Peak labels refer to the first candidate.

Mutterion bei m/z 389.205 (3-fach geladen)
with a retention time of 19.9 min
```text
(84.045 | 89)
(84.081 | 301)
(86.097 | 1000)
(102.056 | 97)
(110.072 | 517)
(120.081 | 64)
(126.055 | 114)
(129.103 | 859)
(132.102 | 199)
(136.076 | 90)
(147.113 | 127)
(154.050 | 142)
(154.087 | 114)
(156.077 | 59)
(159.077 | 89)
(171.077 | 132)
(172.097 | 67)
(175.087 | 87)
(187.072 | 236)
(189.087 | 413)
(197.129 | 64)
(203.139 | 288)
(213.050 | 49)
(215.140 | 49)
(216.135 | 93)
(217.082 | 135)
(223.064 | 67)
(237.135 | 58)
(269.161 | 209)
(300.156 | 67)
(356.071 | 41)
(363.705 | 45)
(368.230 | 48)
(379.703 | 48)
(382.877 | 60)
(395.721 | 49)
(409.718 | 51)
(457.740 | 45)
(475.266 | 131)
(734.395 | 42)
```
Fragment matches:
132.102  y1 +L
269.161  y2 +H
368.230  y3 +V
734.395  y6 +QTH
475.266  y8++ +SK
217.082  b2 +SE
189.087  a2
216.135  internal SK
237.135  internal HV
84.045  imm E-H2O
84.081  imm K-NH3
86.097  imm L/I
102.056  imm E
110.072  imm H
Proposed peptide: SESKQTHVHL (0.99)
Molecular formula: C49H80N16O17; Monoisotopic mass: 1164.5887 Da; Bond coverage: 5 of 9; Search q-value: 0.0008; Protein: Kelch repeat and BTB domain-containing protein 2 (KBTBD2, Q8IY47); Position in protein: 65-74; Taxon: Homo sapiens; Precursor neutral mass: 1164.593 Da

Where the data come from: Material from Homo sapiens was analysed. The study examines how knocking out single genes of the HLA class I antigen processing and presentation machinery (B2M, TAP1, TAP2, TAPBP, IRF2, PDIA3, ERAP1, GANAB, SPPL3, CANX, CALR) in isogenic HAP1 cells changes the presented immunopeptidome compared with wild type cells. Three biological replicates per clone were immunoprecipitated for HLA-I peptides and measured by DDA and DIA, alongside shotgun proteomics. Sample details: strain: HAP1; material: cultured cells; extract: HLA class I immunopeptides (W6/32 immunoprecipitation). Keep in mind that nobody digested this sample with a protease before measuring it. The fragmentation method was HCD, and the measurements were made on Q Exactive HF.